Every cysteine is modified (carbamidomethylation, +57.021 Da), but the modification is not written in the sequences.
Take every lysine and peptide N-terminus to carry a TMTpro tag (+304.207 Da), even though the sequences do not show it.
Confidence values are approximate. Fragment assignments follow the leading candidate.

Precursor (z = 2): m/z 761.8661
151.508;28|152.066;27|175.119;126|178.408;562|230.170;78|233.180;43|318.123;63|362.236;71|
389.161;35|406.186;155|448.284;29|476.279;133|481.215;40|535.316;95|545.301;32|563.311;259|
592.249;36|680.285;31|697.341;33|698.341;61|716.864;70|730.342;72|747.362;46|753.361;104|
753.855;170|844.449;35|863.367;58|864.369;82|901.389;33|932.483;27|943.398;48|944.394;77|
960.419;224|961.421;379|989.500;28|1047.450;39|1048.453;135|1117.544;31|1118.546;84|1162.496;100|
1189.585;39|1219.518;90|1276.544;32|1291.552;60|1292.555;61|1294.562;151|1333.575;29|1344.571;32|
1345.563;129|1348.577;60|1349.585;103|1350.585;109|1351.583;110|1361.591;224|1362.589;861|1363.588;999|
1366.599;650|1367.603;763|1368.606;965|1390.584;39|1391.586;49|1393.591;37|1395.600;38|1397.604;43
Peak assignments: 175.12 -> y1 +R; 406.19 -> y3 +AC; 592.25 -> y5 +GE; 863.37 -> y8 +PSS; 960.42 -> y9 +P; 1047.45 -> y10 +S; 362.24 -> b1 +G; 476.28 -> b2 +N; 563.31 -> b3 +S; 844.45 -> b6 +PPS; 1117.54 -> b9 +SGE; 318.12 -> y2-NH3; 389.16 -> y3-NH3; 943.40 -> y9-NH3; 545.30 -> b3-H2O; 448.28 -> a2; 535.32 -> a3
Hits:
1) GNSPPSSGEACR: 0.99
Elemental formula: C54[13C]7H100N18[15N]2O23S; Theoretical neutral mass: 1521.7166 Da; Error: +0.7 ppm; Matched intensity: 16%; Backbone bonds with an ion: 8 of 11; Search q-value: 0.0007; Species: Homo sapiens; Precursor neutral mass: 1521.718 Da

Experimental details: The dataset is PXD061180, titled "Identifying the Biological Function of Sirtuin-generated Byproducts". The origin of the sample is Homo sapiens. Experimental condition: strain: HCT116; material: cell lysate; extract: soluble fraction after 48-58 °C heat gradient; multiplexed treatments: water control, O-acetyl-ADP-ribose, ADP-ribose, nicotinamide, NAD, AMP (1 mM each). The peptides come from proteins digested with trypsin. Spectra were acquired by HCD fragmentation; the instrument was Orbitrap Fusion Lumos.